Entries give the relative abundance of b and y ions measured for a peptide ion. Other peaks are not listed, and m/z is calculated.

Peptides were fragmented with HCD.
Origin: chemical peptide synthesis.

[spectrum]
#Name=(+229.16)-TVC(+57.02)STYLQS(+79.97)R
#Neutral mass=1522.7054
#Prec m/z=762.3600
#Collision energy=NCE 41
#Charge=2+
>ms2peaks
{331.218, 1.00} (b1)
{430.286, 0.57} (b2)
{778.397, 0.55} (b5)
{175.119, 0.50} (y1)
{677.349, 0.44} (b4)
{590.317, 0.40} (b3)
{941.460, 0.20} (b6)
{1054.544, 0.05} (b7)

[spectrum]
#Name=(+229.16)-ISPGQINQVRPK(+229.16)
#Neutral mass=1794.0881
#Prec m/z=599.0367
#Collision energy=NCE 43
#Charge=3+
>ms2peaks
{473.328, 1.00} (y2)
{683.412, 0.69} (y10(2+))
{430.286, 0.60} (b2)
{726.928, 0.57} (y11(2+))
{712.419, 0.55} (b5)
{343.254, 0.52} (b1)
{376.276, 0.24} (y1)
{584.361, 0.24} (b4)
{970.600, 0.15} (y6)
{1365.816, 0.10} (y10)
{1083.684, 0.09} (y7)
{825.503, 0.08} (b6)
{939.546, 0.08} (b7)
{1268.764, 0.08} (y9)
{629.430, 0.07} (y3)
{634.885, 0.07} (y9(2+))
{542.345, 0.06} (y7(2+))
{606.375, 0.06} (y8(2+))
{1452.848, 0.06} (y11)
{661.891, 0.05} (b10(2+))
{1067.605, 0.05} (b8)
{237.168, 0.04} (y2(2+))
{364.753, 0.04} (y4(2+))
{728.498, 0.04} (y4)
{856.557, 0.04} (y5)
{428.782, 0.03} (y5(2+))
{1166.673, 0.03} (b9)
{315.218, 0.02} (y3(2+))

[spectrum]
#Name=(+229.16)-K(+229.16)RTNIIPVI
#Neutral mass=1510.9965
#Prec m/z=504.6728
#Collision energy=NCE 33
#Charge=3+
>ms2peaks
{592.898, 1.00} (b6(2+))
{690.958, 0.42} (b8(2+))
{536.356, 0.31} (b5(2+))
{132.102, 0.17} (y1)
{641.424, 0.16} (b7(2+))
{328.223, 0.13} (y3)
{479.814, 0.04} (b4(2+))
{231.170, 0.02} (y2)